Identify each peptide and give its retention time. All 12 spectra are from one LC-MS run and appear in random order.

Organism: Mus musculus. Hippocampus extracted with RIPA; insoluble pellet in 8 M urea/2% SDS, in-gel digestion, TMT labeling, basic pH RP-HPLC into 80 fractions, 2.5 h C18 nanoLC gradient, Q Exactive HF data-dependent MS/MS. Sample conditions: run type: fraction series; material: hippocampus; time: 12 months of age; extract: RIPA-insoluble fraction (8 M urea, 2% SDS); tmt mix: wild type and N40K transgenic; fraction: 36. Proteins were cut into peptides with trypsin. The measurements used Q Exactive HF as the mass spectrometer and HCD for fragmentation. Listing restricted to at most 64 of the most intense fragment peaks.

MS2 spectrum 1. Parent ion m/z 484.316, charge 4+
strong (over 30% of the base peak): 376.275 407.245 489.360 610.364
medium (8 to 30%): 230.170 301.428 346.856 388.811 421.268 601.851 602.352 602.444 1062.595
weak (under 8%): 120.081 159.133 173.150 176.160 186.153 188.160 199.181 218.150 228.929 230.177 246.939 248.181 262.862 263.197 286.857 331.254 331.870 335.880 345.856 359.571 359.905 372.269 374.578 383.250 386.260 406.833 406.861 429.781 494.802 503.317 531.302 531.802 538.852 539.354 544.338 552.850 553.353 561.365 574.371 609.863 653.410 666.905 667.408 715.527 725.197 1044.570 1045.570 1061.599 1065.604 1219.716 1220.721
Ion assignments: 376.275: y1+ | 489.360: y2+ | 602.444: y3+ | 715.527: y4+ | 538.852: y7++ | 372.269: b2++ | 429.781: b3++ | 286.857: b3+++ | 503.317: b4++ | 335.880: b4+++ | 552.850: b5++ | 1219.716: b6+ | 610.364: b6++ | 407.245: b6+++ | 666.905: b7++ | 421.268: b3-NH3++ | 494.802: b4-NH3++ | 544.338: b5-NH3++ | 601.851: b6-NH3++ | 120.081: immonium F | 230.170: cleaved tag | 539.354: y7++ isotope | 602.352: b6-NH3++ isotope | 667.408: b7++ isotope | 1220.721: b6+ isotope
Suggested sequence: [TMT6plex]-K[TMT6plex]RDFVDLIIK[TMT6plex] (confidence 99%)
Elution time: 66.5 minutes

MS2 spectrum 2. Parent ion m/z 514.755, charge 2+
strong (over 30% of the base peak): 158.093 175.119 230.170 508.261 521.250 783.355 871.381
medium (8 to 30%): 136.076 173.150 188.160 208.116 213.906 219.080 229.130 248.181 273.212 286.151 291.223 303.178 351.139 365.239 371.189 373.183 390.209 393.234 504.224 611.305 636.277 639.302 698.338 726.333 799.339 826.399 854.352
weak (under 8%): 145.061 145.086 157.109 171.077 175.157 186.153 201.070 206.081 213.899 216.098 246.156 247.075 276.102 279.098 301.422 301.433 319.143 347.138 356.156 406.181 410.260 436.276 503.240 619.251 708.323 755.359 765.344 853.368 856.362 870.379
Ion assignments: 175.119: y1+ | 246.156: y2+ | 303.178: y3+ | 390.209: y4+ | 521.250: y5+ | 636.277: y6+ | 393.234: b1+ | 508.261: b2+ | 639.302: b3+ | 726.333: b4+ | 783.355: b5+ | 157.109: y1-H2O+ | 158.093: y1-NH3+ | 229.130: y2-NH3+ | 286.151: y3-NH3+ | 373.183: y4-NH3+ | 503.240: y5-H2O+ | 504.224: y5-NH3+ | 619.251: y6-NH3+ | 708.323: b4-H2O+ | 765.344: b5-H2O+ | 365.239: a1+ | 611.305: a3+ | 698.338: a4+ | 755.359: a5+ | 145.061: internal-SG | 201.070: internal-MS-H2O | 216.098: internal-SGA | 219.080: internal-MS | 247.075: internal-DM | 276.102: internal-MSG | 347.138: internal-MSGA | 136.076: immonium Y | 230.170: cleaved tag
Suggested sequence: [TMT6plex]-YDMSGAR (confidence 99%)
Elution time: 22.2 minutes

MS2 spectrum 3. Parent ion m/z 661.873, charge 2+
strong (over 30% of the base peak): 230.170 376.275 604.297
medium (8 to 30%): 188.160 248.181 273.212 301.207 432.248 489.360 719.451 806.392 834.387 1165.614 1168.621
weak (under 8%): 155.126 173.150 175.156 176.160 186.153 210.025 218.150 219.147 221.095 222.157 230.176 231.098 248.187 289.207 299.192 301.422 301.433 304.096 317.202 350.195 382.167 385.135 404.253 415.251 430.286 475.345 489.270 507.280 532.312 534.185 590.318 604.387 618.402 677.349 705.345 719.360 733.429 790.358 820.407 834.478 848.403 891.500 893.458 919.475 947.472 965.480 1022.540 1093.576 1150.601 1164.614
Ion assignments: 376.275: y1+ | 489.360: y2+ | 618.402: y3+ | 719.451: y4+ | 834.478: y5+ | 891.500: y6+ | 1022.540: y7+ | 301.207: b1+ | 432.248: b2+ | 489.270: b3+ | 604.297: b4+ | 705.345: b5+ | 834.387: b6+ | 947.472: b7+ | 273.212: a1+ | 404.253: a2+ | 677.349: a5+ | 806.392: a6+ | 919.475: a7+ | 231.098: internal-TE | 304.096: internal-MGD | 230.170: cleaved tag
Suggested sequence: [TMT6plex]-AMGDTEIK[TMT6plex] (confidence 99%)
Elution time: 34.1 minutes

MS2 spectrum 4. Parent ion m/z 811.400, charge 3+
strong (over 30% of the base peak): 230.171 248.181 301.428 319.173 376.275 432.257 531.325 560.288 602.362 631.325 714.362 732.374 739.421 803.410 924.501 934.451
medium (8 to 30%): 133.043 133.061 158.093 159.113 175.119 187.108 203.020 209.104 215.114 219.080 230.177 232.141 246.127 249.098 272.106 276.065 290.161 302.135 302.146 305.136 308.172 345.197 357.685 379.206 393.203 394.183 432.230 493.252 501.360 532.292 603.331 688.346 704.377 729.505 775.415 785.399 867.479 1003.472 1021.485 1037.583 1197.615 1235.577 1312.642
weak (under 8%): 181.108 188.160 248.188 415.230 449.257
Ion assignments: 175.119: y1+ | 232.141: y2+ | 319.173: y3+ | 432.257: y4+ | 531.325: y5+ | 602.362: y6+ | 739.421: y7+ | 867.479: y8+ | 924.501: y9+ | 1037.583: y10+ | 1197.615: y11+ | 1312.642: y12+ | 345.197: b1+ | 432.230: b2+ | 560.288: b3+ | 631.325: b4+ | 732.374: b5+ | 803.410: b6+ | 934.451: b7+ | 1021.485: b8+ | 1235.577: b10+ | 158.093: y1-NH3+ | 215.114: y2-NH3+ | 302.146: y3-NH3+ | 415.230: y4-NH3+ | 714.362: b5-H2O+ | 785.399: b6-H2O+ | 1003.472: b8-H2O+ | 532.292: a3+ | 603.331: a4+ | 704.377: a5+ | 775.415: a6+ | 159.113: internal-SV-CO | 181.108: internal-HA-CO | 187.108: internal-SV | 209.104: internal-HA | 219.080: internal-MS | 276.065: internal-DC[Carbamidomethyl] | 302.135: internal-SVD | 308.172: internal-HAV | 394.183: internal-GQHA | 133.043: immonium C(cam) | 230.171: cleaved tag
Suggested sequence: [TMT6plex]-DSQATAMSVDC[Carbamidomethyl]LGQHAVLSGR (confidence 99%)
Elution time: 47.1 minutes

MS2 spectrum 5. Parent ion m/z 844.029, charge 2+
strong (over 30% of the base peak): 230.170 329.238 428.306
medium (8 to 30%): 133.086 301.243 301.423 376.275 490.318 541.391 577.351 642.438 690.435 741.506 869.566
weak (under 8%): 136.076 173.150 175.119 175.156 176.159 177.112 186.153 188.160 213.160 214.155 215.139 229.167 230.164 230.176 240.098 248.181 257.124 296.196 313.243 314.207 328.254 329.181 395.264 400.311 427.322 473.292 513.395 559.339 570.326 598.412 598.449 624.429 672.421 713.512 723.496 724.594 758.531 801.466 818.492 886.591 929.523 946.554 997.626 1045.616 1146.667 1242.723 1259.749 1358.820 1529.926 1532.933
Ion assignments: 376.275: y1+ | 490.318: y2+ | 577.351: y3+ | 690.435: y4+ | 818.492: y5+ | 946.554: y6+ | 1045.616: y7+ | 1146.667: y8+ | 1259.749: y9+ | 1358.820: y10+ | 329.238: b1+ | 428.306: b2+ | 541.391: b3+ | 642.438: b4+ | 741.506: b5+ | 869.566: b6+ | 997.626: b7+ | 473.292: y2-NH3+ | 559.339: y3-H2O+ | 672.421: y4-H2O+ | 801.466: y5-NH3+ | 929.523: y6-NH3+ | 1242.723: y9-NH3+ | 624.429: b4-H2O+ | 723.496: b5-H2O+ | 301.243: a1+ | 400.311: a2+ | 513.395: a3+ | 713.512: a5+ | 213.160: internal-VI | 215.139: internal-IT | 257.124: internal-QQ | 296.196: internal-VIT-H2O | 314.207: internal-VIT | 329.181: internal-TVQ | 230.170: cleaved tag
Suggested sequence: [TMT6plex]-VVITVQQLSNK[TMT6plex] (confidence 99%)
Elution time: 64.7 minutes

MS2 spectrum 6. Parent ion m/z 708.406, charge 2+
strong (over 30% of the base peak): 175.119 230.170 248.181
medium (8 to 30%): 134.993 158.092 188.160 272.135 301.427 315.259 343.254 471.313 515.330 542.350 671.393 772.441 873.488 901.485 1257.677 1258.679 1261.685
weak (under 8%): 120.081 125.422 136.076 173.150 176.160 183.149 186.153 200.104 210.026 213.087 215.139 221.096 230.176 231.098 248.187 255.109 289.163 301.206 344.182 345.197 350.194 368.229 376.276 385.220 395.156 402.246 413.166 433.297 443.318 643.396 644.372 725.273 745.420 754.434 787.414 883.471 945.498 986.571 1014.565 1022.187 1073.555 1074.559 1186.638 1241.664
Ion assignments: 175.119: y1+ | 289.163: y2+ | 402.246: y3+ | 515.330: y4+ | 644.372: y5+ | 745.420: y6+ | 945.498: y8+ | 1073.555: y9+ | 343.254: b1+ | 471.313: b2+ | 542.350: b3+ | 671.393: b4+ | 772.441: b5+ | 901.485: b6+ | 1014.565: b7+ | 158.092: y1-NH3+ | 272.135: y2-NH3+ | 385.220: y3-NH3+ | 754.434: b5-H2O+ | 883.471: b6-H2O+ | 315.259: a1+ | 443.318: a2+ | 643.396: a4+ | 873.488: a6+ | 986.571: a7+ | 344.182: internal-TEL | 230.170: cleaved tag | 1074.559: y9+ isotope
Suggested sequence: [TMT6plex]-LQAETELINR (confidence 99%)
Elution time: 44.9 minutes

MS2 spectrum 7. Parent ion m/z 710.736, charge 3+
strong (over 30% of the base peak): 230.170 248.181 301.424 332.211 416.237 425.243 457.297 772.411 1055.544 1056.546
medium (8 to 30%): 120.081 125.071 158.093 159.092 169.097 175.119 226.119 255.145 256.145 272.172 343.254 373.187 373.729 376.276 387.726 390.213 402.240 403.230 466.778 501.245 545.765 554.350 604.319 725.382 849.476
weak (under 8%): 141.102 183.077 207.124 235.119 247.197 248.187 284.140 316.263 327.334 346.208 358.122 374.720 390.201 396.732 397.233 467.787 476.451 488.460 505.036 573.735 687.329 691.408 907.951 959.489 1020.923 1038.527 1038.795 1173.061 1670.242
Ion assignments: 175.119: y1+ | 272.172: y2+ | 604.319: y5+ | 772.411: y7+ | 1055.544: y9+ | 343.254: b1+ | 457.297: b2+ | 554.350: b3+ | 691.408: b4+ | 346.208: b4++ | 396.732: b5++ | 849.476: b6+ | 425.243: b6++ | 158.093: y1-NH3+ | 255.145: y2-NH3+ | 387.726: b5-H2O++ | 416.237: b6-H2O++ | 141.102: internal-PA-CO | 169.097: internal-PA | 207.124: internal-PH-CO | 226.119: internal-QP | 235.119: internal-PH | 256.145: internal-PW-CO | 284.140: internal-PW | 373.187: internal-FQP | 501.245: internal-PAGFQ | 120.081: immonium F | 159.092: immonium W | 230.170: cleaved tag | 1056.546: y9+ isotope
Suggested sequence: [TMT6plex]-LNPHTGLLPWPAGFQPR (confidence 99%)
Elution time: 84.5 minutes

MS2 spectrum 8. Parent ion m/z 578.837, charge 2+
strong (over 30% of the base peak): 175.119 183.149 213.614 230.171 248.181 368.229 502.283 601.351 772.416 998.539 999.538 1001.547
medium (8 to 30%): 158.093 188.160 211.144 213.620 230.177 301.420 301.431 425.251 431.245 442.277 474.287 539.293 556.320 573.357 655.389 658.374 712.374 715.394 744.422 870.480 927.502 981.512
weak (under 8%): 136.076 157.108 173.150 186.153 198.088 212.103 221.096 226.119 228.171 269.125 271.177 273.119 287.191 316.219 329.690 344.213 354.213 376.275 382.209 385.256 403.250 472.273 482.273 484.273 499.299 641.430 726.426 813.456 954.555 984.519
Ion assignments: 175.119: y1+ | 385.256: y3+ | 442.277: y4+ | 499.299: y5+ | 556.320: y6+ | 655.389: y7+ | 726.426: y8+ | 813.456: y9+ | 870.480: y10+ | 287.191: b1+ | 344.213: b2+ | 431.245: b3+ | 502.283: b4+ | 601.351: b5+ | 658.374: b6+ | 715.394: b7+ | 772.416: b8+ | 157.108: y1-H2O+ | 158.093: y1-NH3+ | 271.177: y2-NH3+ | 368.229: y3-NH3+ | 425.251: y4-NH3+ | 482.273: y5-NH3+ | 539.293: y6-NH3+ | 484.273: b4-H2O+ | 316.219: a2+ | 403.250: a3+ | 474.287: a4+ | 573.357: a5+ | 744.422: a8+ | 183.149: internal-PL-CO | 211.144: internal-PL | 212.103: internal-GGP | 269.125: internal-GGGP | 230.171: cleaved tag
Suggested sequence: [TMT6plex]-GGSAVGGGPLR (confidence 99%)
Elution time: 24.3 minutes

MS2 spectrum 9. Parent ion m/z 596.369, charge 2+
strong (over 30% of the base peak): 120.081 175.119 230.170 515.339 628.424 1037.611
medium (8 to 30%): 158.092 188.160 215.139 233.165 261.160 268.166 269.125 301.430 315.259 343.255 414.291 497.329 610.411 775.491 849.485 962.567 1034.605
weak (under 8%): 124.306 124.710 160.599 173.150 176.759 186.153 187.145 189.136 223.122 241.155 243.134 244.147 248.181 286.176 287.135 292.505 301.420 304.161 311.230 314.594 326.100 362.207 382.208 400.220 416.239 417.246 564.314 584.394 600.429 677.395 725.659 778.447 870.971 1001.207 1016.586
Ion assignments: 175.119: y1+ | 304.161: y2+ | 417.246: y3+ | 564.314: y4+ | 677.395: y5+ | 778.447: y6+ | 849.485: y7+ | 343.255: b1+ | 414.291: b2+ | 515.339: b3+ | 628.424: b4+ | 775.491: b5+ | 158.092: y1-NH3+ | 287.135: y2-NH3+ | 400.220: y3-NH3+ | 416.239: y7-H2O++ | 497.329: b3-H2O+ | 610.411: b4-H2O+ | 315.259: a1+ | 600.429: a4+ | 187.145: internal-TL-CO | 215.139: internal-TL | 233.165: internal-LF-CO | 243.134: internal-LE | 261.160: internal-LF | 268.166: internal-ATL-H2O | 286.176: internal-ATL | 362.207: internal-TLF | 120.081: immonium F | 230.170: cleaved tag
Suggested sequence: [TMT6plex]-LATLFLER (confidence 99%)
Elution time: 78.2 minutes

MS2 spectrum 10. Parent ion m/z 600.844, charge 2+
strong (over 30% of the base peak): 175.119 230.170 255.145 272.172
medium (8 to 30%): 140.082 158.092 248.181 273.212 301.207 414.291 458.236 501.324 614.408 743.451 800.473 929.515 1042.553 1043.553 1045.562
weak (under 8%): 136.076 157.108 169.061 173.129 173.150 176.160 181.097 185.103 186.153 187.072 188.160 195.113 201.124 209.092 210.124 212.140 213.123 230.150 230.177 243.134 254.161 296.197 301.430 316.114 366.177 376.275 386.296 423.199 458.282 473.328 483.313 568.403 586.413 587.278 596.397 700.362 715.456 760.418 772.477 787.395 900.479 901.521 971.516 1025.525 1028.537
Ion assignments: 175.119: y1+ | 272.172: y2+ | 458.236: y4+ | 587.278: y5+ | 700.362: y6+ | 787.395: y7+ | 900.479: y8+ | 301.207: b1+ | 414.291: b2+ | 501.324: b3+ | 614.408: b4+ | 743.451: b5+ | 800.473: b6+ | 929.515: b7+ | 157.108: y1-H2O+ | 158.092: y1-NH3+ | 254.161: y2-H2O+ | 255.145: y2-NH3+ | 483.313: b3-H2O+ | 596.397: b4-H2O+ | 273.212: a1+ | 386.296: a2+ | 473.328: a3+ | 586.413: a4+ | 715.456: a5+ | 772.477: a6+ | 901.521: a7+ | 169.061: internal-EG-H2O | 173.129: internal-IS-CO | 187.072: internal-EG | 201.124: internal-IS | 243.134: internal-LE | 316.114: internal-EGE | 230.170: cleaved tag
Suggested sequence: [TMT6plex]-AISLEGEPR (confidence 99%)
Elution time: 36.3 minutes

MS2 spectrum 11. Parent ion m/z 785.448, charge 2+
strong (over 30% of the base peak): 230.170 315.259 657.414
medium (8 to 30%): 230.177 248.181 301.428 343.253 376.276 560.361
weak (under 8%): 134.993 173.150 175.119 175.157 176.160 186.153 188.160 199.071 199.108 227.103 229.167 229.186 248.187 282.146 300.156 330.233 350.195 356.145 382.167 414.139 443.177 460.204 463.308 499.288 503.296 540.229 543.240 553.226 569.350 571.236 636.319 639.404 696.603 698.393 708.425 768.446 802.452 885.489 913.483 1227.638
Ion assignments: 376.276: y1+ | 463.308: y2+ | 560.361: y3+ | 657.414: y4+ | 1227.638: y9+ | 343.253: b1+ | 569.350: b3+ | 698.393: b4+ | 913.483: b6+ | 639.404: y4-H2O+ | 768.446: y5-NH3+ | 315.259: a1+ | 885.489: a6+ | 199.108: internal-PE-CO | 227.103: internal-PE | 282.146: internal-PPS | 356.145: internal-PEE | 443.177: internal-PEES | 571.236: internal-PEESQ | 230.170: cleaved tag
Suggested sequence: [TMT6plex]-IPEESQPPSK[TMT6plex] (confidence 99%)
Elution time: 35.1 minutes

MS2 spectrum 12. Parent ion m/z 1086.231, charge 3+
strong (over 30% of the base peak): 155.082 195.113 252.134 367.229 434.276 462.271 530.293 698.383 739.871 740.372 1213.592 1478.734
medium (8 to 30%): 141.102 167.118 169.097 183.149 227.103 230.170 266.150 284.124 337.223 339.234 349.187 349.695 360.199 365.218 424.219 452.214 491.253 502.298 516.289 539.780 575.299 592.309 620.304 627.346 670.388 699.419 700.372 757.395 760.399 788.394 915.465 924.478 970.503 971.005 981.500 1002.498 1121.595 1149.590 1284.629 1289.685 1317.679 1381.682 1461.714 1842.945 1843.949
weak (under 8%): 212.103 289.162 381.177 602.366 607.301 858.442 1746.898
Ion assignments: 289.162: y3+ | 360.199: y4+ | 516.289: y6+ | 700.372: y8+ | 757.395: y9+ | 858.442: y10+ | 915.465: y11+ | 1002.498: y12+ | 1213.592: y14+ | 607.301: y14++ | 1284.629: y15+ | 1381.682: y16+ | 1478.734: y17+ | 739.871: y17++ | 1842.945: y21+ | 970.503: y22++ | 367.229: b1+ | 530.293: b2+ | 627.346: b3+ | 698.383: b4+ | 349.695: b4++ | 924.478: b6+ | 981.500: b7+ | 491.253: b7++ | 539.780: b8++ | 1149.590: b9+ | 575.299: b9++ | 1317.679: b11+ | 740.372: y9-NH3+ | 1461.714: y17-NH3+ | 339.234: a1+ | 502.298: a2+ | 670.388: a4+ | 1121.595: a9+ | 1289.685: a11+ | 141.102: internal-PA-CO | 155.082: internal-GP | 167.118: internal-PP-CO | 169.097: internal-PA | 195.113: internal-PP | 212.103: internal-PN | 227.103: internal-PE | 252.134: internal-PPG | 266.150: internal-PAP | 284.124: internal-PEG | 349.187: internal-PPGP | 365.218: internal-PGPL | 381.177: internal-PEGP | 452.214: internal-PAPEG | 462.271: internal-PPGPL | 230.170: cleaved tag | 971.005: y22++ isotope | 1843.949: y21+ isotope
Suggested sequence: [TMT6plex]-HYPAPEGPAPAPPGPLPPAPNSGTGPSGVAGGR (confidence 99%)
Elution time: 48.4 minutes